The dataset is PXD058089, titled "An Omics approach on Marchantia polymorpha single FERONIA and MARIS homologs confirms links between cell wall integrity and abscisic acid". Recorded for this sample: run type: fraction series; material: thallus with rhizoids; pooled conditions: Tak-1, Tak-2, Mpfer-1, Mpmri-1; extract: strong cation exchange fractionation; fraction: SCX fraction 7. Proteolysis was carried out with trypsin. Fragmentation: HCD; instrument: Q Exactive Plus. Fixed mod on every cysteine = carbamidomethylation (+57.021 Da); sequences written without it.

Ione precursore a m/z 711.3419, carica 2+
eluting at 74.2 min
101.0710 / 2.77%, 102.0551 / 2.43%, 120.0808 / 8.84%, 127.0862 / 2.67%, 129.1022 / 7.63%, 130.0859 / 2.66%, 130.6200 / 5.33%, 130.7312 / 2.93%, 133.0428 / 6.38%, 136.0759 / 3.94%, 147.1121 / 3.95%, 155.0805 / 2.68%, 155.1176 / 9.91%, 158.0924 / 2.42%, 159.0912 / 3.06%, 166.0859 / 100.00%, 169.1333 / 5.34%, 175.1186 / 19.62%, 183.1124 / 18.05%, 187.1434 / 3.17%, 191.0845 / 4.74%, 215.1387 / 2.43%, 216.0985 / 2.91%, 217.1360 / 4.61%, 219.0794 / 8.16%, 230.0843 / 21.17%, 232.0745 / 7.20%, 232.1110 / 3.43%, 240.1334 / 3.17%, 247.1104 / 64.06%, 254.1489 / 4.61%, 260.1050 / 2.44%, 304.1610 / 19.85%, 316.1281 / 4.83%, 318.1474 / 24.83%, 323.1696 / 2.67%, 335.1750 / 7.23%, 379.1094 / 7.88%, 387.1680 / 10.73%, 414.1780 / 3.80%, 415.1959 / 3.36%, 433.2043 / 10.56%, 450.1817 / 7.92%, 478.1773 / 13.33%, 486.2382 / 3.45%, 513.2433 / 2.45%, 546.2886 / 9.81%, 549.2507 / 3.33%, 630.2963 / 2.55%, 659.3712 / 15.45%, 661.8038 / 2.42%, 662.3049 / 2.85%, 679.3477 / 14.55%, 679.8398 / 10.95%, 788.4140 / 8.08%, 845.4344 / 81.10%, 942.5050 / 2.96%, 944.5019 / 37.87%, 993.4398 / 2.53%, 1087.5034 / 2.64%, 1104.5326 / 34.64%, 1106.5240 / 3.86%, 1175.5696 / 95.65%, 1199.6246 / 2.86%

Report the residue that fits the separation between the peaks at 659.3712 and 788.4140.
Observed 129.0428, residue mass 129.0426, matched to glutamate (E).

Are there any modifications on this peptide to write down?
Yes (oxidation on M2).

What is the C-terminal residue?
It is arginine (R).

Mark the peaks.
{"E immonium": 102.0551, "C(cam) immonium": 133.0428, "y1-NH3": 158.0924, "y1": 175.1186, "b2-CH4SO": 183.1124, "internal-M[+15.9949]A-CO": 191.0845, "internal-M[+15.9949]A": 219.0794, "internal-AC": 232.0745, "internal-CV-CO": 232.1110, "b2": 247.1104, "b3-CH4SO": 254.1489, "internal-CV": 260.1050, "y2": 304.1610, "b3": 318.1474, "internal-M[+15.9949]AC": 379.1094, "b4-CH4SO": 414.1780, "y3-H2O": 415.1959, "y3": 433.2043, "a4": 450.1817, "b4": 478.1773, "y4": 546.2886, "y5": 659.3712, "y11++": 661.8038, "y11++ isotope": 662.3049, "y6": 788.4140, "y7": 845.4344, "y8": 944.5019, "y9-NH3": 1087.5034, "y9": 1104.5326, "y10": 1175.5696}

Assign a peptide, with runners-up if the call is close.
{"VM[+15.9949]ACVGELLEER": "high, 99%"}